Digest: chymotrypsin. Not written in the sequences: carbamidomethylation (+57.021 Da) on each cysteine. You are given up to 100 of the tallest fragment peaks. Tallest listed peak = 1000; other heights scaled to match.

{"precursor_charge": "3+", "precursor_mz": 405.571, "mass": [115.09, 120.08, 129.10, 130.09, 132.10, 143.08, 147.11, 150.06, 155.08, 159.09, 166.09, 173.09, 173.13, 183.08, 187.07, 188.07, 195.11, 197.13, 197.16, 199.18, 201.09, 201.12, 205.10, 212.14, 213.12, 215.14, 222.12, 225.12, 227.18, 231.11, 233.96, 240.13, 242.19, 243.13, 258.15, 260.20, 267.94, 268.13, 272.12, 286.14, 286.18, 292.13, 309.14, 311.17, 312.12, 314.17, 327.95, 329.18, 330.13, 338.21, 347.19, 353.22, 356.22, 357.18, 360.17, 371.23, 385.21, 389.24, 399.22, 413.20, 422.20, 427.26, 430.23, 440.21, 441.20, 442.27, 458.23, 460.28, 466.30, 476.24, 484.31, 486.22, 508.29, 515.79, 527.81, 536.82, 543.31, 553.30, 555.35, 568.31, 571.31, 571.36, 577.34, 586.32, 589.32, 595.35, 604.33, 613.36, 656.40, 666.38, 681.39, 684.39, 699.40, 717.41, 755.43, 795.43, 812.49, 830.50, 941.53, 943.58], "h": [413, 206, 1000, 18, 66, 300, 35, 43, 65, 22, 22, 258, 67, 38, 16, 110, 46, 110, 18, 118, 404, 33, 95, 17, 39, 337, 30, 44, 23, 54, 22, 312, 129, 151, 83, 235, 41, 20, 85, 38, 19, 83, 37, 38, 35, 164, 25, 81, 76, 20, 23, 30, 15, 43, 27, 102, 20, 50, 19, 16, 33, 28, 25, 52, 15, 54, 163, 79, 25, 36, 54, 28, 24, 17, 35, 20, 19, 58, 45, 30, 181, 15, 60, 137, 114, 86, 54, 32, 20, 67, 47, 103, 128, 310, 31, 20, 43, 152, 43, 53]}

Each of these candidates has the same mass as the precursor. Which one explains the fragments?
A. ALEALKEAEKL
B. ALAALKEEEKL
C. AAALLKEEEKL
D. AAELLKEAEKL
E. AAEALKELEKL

D
A count of matched b and y ions gives 11 for A, 4 for B, 5 for C, 13 for D and 7 for E.

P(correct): 0.99
Annotation:
ion	m/z
y1	132.10
y2	260.20
y3	389.24
y4	460.28
y5	589.32
y6	717.41
y7	830.50
y8	943.58
y9^2	536.82
b2	143.08
b3	272.12
b4	385.21
b7	755.43
y2-18	242.19
y3-18	371.23
y4-18	442.27
y5-18	571.31
y6-18	699.40
y7-18	812.49
y9-18^2	527.81
a2	115.09
int. KEA-18	311.17
int. EAE-18	312.12
int. AEL	314.17
int. KEA	329.18
int. EAE	330.13
int. ELL-18	338.21
int. ELL	356.22
int. AELL	427.26
int. KEAE	458.23
int. ELLK	484.31